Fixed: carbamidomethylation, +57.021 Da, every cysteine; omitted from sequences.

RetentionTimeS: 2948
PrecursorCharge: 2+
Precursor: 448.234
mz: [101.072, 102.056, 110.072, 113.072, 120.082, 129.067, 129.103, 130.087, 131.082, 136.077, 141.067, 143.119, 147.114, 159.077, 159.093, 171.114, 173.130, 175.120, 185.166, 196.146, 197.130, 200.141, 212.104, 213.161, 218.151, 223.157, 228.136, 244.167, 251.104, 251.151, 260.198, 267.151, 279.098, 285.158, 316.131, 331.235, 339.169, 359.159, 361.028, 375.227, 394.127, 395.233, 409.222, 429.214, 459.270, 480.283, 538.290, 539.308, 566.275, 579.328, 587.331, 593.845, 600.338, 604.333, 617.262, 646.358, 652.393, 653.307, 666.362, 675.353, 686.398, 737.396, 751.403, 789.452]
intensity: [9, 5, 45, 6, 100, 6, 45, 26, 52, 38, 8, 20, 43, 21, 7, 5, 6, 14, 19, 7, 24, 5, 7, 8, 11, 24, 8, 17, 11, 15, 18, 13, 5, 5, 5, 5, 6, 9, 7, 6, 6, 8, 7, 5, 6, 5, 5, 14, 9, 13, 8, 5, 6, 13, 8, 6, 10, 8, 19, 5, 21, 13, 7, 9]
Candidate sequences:
1. ASASGLFSR (75%)
2. QLDYDLK with an M+1 precursor (5%)
Explained peaks, assuming the first: 175.12 y1 | 409.22 y3 | 579.33 y5 | 666.36 y6 | 737.40 y7 | 159.08 b2 | 141.07 b2-H2O | 212.10 b3-H2O | 131.08 a2 | 120.08 Imm-F

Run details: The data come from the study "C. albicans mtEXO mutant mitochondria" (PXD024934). The sample was taken from Candida albicans. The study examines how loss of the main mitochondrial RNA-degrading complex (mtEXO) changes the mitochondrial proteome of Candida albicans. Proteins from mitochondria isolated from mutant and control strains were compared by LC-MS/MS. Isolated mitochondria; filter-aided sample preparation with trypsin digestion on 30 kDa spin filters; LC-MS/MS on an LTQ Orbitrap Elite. Sample conditions: material: isolated mitochondria; extract: FASP trypsin digest. The protease here was trypsin. Spectra were recorded on LTQ Orbitrap Elite using HCD fragmentation.